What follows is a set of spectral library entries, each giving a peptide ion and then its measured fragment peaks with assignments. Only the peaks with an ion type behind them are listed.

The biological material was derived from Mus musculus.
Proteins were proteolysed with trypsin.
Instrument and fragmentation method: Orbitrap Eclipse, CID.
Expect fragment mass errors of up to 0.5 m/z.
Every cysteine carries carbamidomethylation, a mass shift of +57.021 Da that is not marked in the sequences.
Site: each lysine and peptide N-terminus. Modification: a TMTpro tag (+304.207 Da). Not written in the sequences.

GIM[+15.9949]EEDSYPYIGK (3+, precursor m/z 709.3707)
441.47:79 y5(2+)
451.22:35 y1
452.32:8 y1 M+1
508.33:63 y2
509.38:22 y2 M+1
522.85:10 y6(2+)
621.51:11 y3
623.48:13 b8(2+)
672.08:12 b9(2+)
753.17:13 y10(2+) or b10(2+)
784.57:17 y4
810.14:100 b11(2+)
838.58:24 b12(2+)
881.51:38 y5
882.42:18 y5 M+1
1245.53:40 b8
Chance of being right: 0.99